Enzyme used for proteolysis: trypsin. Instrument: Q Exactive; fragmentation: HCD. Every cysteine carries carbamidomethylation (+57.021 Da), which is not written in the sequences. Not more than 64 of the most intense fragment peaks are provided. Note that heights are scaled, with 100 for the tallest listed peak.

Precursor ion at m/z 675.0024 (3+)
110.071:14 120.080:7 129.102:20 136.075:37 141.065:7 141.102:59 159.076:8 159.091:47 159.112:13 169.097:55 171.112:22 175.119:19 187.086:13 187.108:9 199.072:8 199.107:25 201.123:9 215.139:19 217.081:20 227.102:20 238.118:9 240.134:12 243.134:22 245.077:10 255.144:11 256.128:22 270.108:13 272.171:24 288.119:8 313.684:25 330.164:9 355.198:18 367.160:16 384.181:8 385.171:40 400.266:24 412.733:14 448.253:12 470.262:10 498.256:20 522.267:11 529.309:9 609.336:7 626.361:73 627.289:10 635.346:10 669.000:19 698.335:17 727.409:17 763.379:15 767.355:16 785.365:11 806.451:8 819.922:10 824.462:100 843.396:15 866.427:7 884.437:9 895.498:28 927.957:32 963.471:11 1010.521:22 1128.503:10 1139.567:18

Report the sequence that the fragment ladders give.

Neutral mass 2021.985 Da (precursor m/z 675.0024, 3+).

y ladder (C-terminus first), start = water + proton (19.018):
y1 175.119: +156.101 = R
y2 272.171: +97.052 = P
y3 400.266: +128.095 = K
y4 529.309: +129.043 = E
y5 626.361: +97.052 = P
y6 727.409: +101.048 = T
y7 824.462: +97.053 = P
y8 895.498: +71.036 = A
y9 1010.521: +115.023 = D
y10 1139.567: +129.046 = E
Taking the last y ion from MH+ leaves 883.43 = a gap that this step does not resolve

b series, N-terminal end first, starting from the mass of a proton (1.007):
b2 169.097: +168.090 = possibly A + P (order not shown)
b3 256.128: +87.031 = S
b4 385.171: +129.043 = E
b5 498.256: +113.085 = L/I
b7 698.335: +200.079 = possibly A + E (order not shown)
b8 785.365: +87.030 = S
b9 884.437: +99.072 = V
b11 1128.503: +244.066 = possibly D + E (order not shown)

That gives [gap 168.090]SEL[gap 200.079]SVEDAPTPEKPR; these steps do not settle the rest. Leu and Ile weigh the same, so both are written L.

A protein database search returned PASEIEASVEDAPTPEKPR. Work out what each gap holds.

PA accounts for the 168.090 gap (calc. 168.090).
EA accounts for the 200.079 gap (calc. 200.080).
Whole peptide: calculated 2021.991 Da, measured 2021.985.

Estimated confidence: 99%
Fragment matches:
m/z 141.07: internal AS-H2O
m/z 141.10: a2
m/z 159.08: internal AS
m/z 159.11: internal SV-CO
m/z 169.10: b2
m/z 171.11: internal PT-CO
m/z 175.12: y1
m/z 187.11: internal SV
m/z 199.07: internal SE-H2O
m/z 199.11: internal PT
m/z 215.14: internal EI-CO
m/z 217.08: internal SE
m/z 227.10: internal PE
m/z 238.12: b3-H2O
m/z 243.13: internal EI
m/z 245.08: internal ED
m/z 255.14: y2-NH3
m/z 256.13: b3
m/z 270.11: internal ASE-H2O
m/z 272.17: y2
m/z 288.12: internal ASE
m/z 313.68: y5^2+
m/z 330.16: internal SEI
m/z 355.20: internal PEK
m/z 367.16: b4-H2O
m/z 385.17: b4
m/z 400.27: y3
m/z 412.73: y7^2+
m/z 448.25: y8^2+
m/z 470.26: a5
m/z 498.26: b5
m/z 529.31: y4
m/z 609.34: y5-NH3
m/z 626.36: y5
m/z 669.00: prec-H2O^3+
m/z 698.34: b7
m/z 727.41: y6
m/z 763.38: y14^2+
m/z 767.36: b8-H2O
m/z 785.37: b8
m/z 806.45: y7-H2O
m/z 819.92: y15^2+
m/z 824.46: y7
m/z 866.43: b9-H2O
m/z 884.44: b9
m/z 895.50: y8
m/z 927.96: y17^2+
m/z 963.47: y18^2+
m/z 1010.52: y9
m/z 1128.50: b11
m/z 1139.57: y10